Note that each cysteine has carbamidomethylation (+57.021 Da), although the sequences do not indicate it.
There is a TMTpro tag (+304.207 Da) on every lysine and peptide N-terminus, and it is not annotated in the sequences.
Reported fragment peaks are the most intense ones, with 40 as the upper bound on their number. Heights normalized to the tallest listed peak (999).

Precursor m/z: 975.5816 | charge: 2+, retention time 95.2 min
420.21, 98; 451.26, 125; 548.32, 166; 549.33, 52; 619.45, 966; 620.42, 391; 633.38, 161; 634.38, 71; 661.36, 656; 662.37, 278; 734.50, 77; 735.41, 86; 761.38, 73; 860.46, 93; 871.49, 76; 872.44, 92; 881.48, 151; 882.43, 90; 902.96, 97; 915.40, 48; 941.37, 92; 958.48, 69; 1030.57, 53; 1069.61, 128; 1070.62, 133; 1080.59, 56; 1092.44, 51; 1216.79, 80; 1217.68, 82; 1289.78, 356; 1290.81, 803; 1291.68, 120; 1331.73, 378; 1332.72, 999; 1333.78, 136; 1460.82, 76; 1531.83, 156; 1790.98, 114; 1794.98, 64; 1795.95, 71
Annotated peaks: 451.26 y1 +K; 619.45 y3 +PA; 734.50 y4 +D; 881.48 y5 +F; 1289.78 y9; 420.21 b1 +D; 548.32 b3 +AG; 661.36 b4 +I; 871.49 b6 +PL; 1069.61 b8 +VV; 1216.79 b9 +F; 1331.73 b10 +D; 633.38 a4; 549.33 b3 isotope; 620.42 y3 isotope; 662.37 b4 isotope; 882.43 y5 isotope
Leading candidate: DAGIPLVVFDPAK
How sure: near certain, 99%
Other candidates: -
Molecular formula: C79[13C]14H150N16[15N]4O24
Precursor mass error: +0.2 ppm
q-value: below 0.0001
Species: Streptomyces formicae
Precursor neutral mass: 1949.149 Da

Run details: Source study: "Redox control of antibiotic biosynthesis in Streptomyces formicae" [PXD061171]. Taxonomy: Streptomyces formicae. Sample details: material: whole-cell biomass; medium: SFM agar; time: 5 days growth. Protease used: trypsin. The fragmentation method was CID, and the measurements were made on Orbitrap Eclipse. Fragment masses are of low resolution, good to about 0.5 m/z.